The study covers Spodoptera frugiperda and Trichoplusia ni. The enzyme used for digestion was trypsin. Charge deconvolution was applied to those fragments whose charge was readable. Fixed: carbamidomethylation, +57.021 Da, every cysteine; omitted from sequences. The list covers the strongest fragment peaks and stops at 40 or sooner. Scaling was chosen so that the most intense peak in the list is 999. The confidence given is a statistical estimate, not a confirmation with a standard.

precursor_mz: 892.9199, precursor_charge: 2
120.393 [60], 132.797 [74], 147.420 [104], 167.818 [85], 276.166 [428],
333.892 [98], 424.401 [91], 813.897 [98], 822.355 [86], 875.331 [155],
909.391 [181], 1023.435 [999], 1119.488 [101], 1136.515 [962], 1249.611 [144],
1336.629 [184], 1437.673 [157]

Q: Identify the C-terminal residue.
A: Arginine [R].

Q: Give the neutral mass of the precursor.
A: The neutral mass is 1783.825 Da, from (m/z − 1.00728) × 2.

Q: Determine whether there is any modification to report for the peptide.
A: Yes, oxidation on M3.

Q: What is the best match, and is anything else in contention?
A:
  ISM[Oxidation]TSILNSTENSDTR - 99%

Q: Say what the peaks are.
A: y2 = 276.166, y7 = 822.355, y8 = 909.391, y9 = 1023.435, y10-NH3 = 1119.488, y10 = 1136.515, y11 = 1249.611, y12 = 1336.629, y13 = 1437.673

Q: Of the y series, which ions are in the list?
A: y2, y7, y8, y9, y10, y11, y12 and y13.